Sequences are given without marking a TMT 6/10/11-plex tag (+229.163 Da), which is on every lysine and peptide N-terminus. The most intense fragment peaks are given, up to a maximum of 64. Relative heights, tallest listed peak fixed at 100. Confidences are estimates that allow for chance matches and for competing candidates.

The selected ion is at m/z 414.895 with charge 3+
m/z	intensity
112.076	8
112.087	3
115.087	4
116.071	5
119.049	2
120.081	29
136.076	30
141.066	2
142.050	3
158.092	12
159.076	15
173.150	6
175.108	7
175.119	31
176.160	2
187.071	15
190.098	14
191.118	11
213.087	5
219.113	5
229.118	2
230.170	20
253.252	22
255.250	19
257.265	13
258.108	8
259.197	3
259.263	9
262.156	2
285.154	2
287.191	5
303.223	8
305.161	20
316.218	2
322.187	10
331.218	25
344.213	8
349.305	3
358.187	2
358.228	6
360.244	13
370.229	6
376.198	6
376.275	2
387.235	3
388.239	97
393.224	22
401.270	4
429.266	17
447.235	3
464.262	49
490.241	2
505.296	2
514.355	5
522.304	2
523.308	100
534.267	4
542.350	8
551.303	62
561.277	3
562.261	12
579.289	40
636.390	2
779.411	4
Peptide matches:
  TGYIN(deam)AAFR [0.99]
Theoretical neutral mass: 1241.6607 Da
Matched intensity: 76%
Annotation: 112.087 imm R-NH3 | 120.081 imm F | 136.076 imm Y | 158.092 y_1-NH3 | 159.076 int N(deam)A-CO | 175.119 y_1 | 187.071 int N(deam)A | 191.118 int AF-CO | 219.113 int AF | 229.118 int IN(deam) | 230.170 whole tag | 258.108 int N(deam)AA | 303.223 a_1 | 305.161 y_2-NH3 | 322.187 y_2 | 331.218 b_1 | 360.244 a_2 | 370.229 b_2-H2O | 376.198 y_3-NH3 | 388.239 b_2 | 393.224 y_3 | 447.235 y_4-NH3 | 464.262 y_4 | 523.308 a_3 | 551.303 b_3 | 562.261 y_5-NH3 | 579.289 y_5 | 779.411 b_5

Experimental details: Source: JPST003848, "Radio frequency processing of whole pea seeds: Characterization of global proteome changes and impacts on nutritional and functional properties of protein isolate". Sample source (organism): Lathyrus oleraceus subsp. oleraceus. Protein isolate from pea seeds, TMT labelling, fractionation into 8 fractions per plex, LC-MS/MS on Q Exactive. Conditions of this sample: material: seed protein isolate. The peptides result from digestion with trypsin. Mass spectrometer: Q Exactive.